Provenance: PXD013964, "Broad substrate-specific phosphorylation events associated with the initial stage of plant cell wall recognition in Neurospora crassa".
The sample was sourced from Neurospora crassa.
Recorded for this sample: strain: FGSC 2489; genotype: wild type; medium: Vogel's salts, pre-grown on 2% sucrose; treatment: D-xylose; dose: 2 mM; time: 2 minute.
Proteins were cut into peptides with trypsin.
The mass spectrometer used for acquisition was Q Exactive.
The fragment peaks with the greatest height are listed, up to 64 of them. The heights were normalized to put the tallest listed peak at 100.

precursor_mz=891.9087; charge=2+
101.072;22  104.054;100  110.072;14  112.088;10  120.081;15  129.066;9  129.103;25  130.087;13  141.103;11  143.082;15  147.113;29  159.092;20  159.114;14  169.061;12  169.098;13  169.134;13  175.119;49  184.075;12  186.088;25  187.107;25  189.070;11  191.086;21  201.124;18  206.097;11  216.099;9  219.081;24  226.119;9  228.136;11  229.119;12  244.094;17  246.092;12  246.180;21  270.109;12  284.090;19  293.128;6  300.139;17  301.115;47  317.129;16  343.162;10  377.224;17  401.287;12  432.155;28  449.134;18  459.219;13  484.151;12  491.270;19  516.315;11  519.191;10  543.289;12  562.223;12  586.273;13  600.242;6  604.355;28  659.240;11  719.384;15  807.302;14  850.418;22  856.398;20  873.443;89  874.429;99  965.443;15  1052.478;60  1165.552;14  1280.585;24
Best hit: VSMGQDISDMDLNMVK [high, 99%]
Mods: none
Elemental formula: C72H123N19O27S3
Calculated mass: 1781.7998 Da
Share of listed intensity explained: 46%
Bonds covered: 12 of 15
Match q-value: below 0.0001
From protein: Nucleolar protein 56 (NCU06943, Q7S0H3)
Organism: Neurospora crassa
Neutral mass: 1781.803 Da
Order not fixed by the main ion series: V1-S2, M3-Q5
Labelled peaks: immonium Q = 101.072 | immonium M = 104.054 | y1-H2O = 129.103 | y1-NH3 = 130.087 | y1 = 147.113 | a2 = 159.114 | b2-H2O = 169.098 | b2 = 187.107 | y2 = 246.180 | b3-H2O = 300.139 | internal-GQD = 301.115 | internal-MGQ = 317.129 | internal-DLN = 343.162 | y3 = 377.224 | internal-MGQD = 432.155 | internal-SDMD = 449.134 | y4 = 491.270 | b6-H2O = 600.242 | y5 = 604.355 | y6 = 719.384 | y7 = 850.418 | y8 = 965.443 | y9 = 1052.478 | y10 = 1165.552 | y11 = 1280.585